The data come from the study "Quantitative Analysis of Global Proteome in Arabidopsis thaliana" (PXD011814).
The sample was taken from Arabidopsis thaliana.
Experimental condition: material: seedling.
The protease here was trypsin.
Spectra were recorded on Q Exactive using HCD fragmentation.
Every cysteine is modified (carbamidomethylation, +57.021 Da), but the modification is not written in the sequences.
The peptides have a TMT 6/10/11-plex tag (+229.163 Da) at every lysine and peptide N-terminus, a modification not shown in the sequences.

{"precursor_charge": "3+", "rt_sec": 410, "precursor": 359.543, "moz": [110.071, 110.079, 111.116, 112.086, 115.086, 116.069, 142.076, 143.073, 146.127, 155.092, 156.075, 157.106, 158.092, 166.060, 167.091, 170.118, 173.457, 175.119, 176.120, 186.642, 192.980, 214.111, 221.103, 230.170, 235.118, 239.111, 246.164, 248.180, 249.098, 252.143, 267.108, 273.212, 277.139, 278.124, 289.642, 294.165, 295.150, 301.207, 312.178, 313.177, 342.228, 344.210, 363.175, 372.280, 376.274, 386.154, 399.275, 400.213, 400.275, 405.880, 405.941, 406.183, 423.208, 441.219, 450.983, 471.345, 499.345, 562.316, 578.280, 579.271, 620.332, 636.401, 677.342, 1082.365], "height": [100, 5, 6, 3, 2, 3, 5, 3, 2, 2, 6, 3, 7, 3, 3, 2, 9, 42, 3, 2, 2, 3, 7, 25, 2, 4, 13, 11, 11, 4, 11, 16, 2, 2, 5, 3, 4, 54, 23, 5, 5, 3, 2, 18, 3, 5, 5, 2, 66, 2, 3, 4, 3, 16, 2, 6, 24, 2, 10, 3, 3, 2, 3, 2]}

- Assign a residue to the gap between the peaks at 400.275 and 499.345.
  The gap is 99.070, which matches valine (V), residue mass 99.068.

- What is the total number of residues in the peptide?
  Number of residues: 7.

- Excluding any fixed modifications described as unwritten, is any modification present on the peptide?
  No, none.

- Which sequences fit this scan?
  AVVHEHR
ID confidence: almost certain, 99%
Alternative assignments: none found

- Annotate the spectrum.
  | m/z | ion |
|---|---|
| 110.071 | imm(H) |
| 112.086 | imm(R-NH3) |
| 157.106 | y1-H2O |
| 158.092 | y1-NH3 |
| 175.119 | y1 |
| 230.170 | intact tag |
| 239.111 | int. HE-CO |
| 249.098 | int. HE-H2O |
| 267.108 | int. HE |
| 273.212 | a1 |
| 289.642 | y4²⁺ |
| 294.165 | y2-H2O |
| 295.150 | y2-NH3 |
| 301.207 | b1 |
| 312.178 | y2 |
| 372.280 | a2 |
| 400.275 | b2 |
| 423.208 | y3-H2O |
| 441.219 | y3 |
| 471.345 | a3 |
| 499.345 | b3 |
| 578.280 | y4 |
| 636.401 | b4 |
| 677.342 | y5 |

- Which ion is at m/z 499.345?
  m/z 499.345 = b3; the first 3 residues (AVV), charge 1+.

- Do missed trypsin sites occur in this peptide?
  No site was missed.

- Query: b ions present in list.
  b1, b2, b3 and b4.